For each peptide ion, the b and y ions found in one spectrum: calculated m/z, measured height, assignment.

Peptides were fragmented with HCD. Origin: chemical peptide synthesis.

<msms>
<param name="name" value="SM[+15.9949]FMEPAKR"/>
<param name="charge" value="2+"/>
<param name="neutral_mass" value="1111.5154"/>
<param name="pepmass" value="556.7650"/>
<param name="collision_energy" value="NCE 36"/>
<mz_array>175.119 235.075 303.214 382.143 471.304 513.249 600.346 731.387 878.455</mz_array>
<intensity_array>33.2 41.1 5.4 19.0 76.8 4.1 36.1 59.6 100.0</intensity_array>
<annotation>"y1+" "b2+" "y2+" "b3+" "y4+" "y8++" "y5+" "y6+" "y7+"</annotation>
</msms>

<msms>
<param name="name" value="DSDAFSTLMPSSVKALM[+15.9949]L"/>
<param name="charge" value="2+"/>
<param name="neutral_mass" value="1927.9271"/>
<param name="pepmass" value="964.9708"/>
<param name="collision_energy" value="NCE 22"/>
<mz_array>279.137 318.093 389.130 392.221 463.258 536.199 591.353 623.231 690.422 724.278 769.364 770.909 777.454 806.428 825.906 837.362 863.941 864.486 899.424 961.539 968.403 1065.456 1092.579 1152.488 1205.663 1306.711 1338.588 1393.743 1466.683 1537.720 1540.811 1650.804</mz_array>
<intensity_array>16.3 1.8 6.3 3.1 1.5 9.9 9.4 4.9 2.0 3.7 2.1 3.9 2.7 1.3 2.7 23.9 0.5 1.7 13.1 100.0 35.9 0.4 35.5 0.4 8.8 5.1 1.4 8.2 0.4 1.5 1.0 5.2</intensity_array>
<annotation>"y2+" "b3+" "b4+" "y3+" "y4+" "b5+" "y5+" "b6+" "y6+" "b7+" "b15++" "y14++" "y7+" "y15++" "b16++" "b8+" "y16++" "y8+" "b17++" "y9+" "b9+" "b10+" "y10+" "b11+" "y11+" "y12+" "b13+" "y13+" "b14+" "b15+" "y14+" "b16+"</annotation>
</msms>

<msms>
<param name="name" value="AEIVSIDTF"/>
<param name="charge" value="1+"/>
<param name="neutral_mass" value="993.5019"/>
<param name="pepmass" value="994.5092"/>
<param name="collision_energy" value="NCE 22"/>
<mz_array>166.086 201.087 267.134 314.171 382.161 413.239 495.245 500.271 582.277 613.356 681.345 728.383 794.429 829.430</mz_array>
<intensity_array>1.4 8.3 11.4 80.5 18.9 99.6 11.6 94.3 82.3 64.2 49.5 82.0 16.4 100.0</intensity_array>
<annotation>"y1+" "b2+" "y2+" "b3+" "y3+" "b4+" "y4+" "b5+" "y5+" "b6+" "y6+" "b7+" "y7+" "b8+"</annotation>
</msms>

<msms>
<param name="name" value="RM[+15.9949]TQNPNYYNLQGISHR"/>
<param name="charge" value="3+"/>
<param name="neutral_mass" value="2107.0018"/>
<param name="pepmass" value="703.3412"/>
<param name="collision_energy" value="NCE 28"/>
<mz_array>175.119 285.161 304.144 312.178 324.150 349.191 372.677 399.210 405.191 405.733 429.698 462.754 511.230 533.250 544.286 569.315 592.761 625.817 647.293 649.783 697.374 706.325 731.365 770.354 798.865 810.458 855.407 858.389 924.501 976.458 1021.452 1087.564 1184.515 1250.628 1298.558 1364.671 1411.642</mz_array>
<intensity_array>13.5 5.4 1.2 8.5 8.1 6.7 4.9 40.0 3.8 10.8 31.0 10.9 75.4 15.2 15.6 99.4 12.3 9.1 97.0 18.8 100.0 33.4 20.8 3.7 9.5 42.3 1.5 50.4 73.2 1.3 39.8 40.2 10.8 12.4 10.2 2.0 1.8</intensity_array>
<annotation>"y1+" "y5++" "b2+" "y2+" "b5++" "y6++" "b6++" "y3+" "b3+" "y7++" "b7++" "y8++" "b8++" "b4+" "y9++" "y5+" "b9++" "y10++" "b5+" "b10++" "y6+" "b11++" "y12++" "b12++" "b13++" "y7+" "b14++" "b7+" "y8+" "y16++" "b8+" "y9+" "b9+" "y10+" "b10+" "y11+" "b11+"</annotation>
</msms>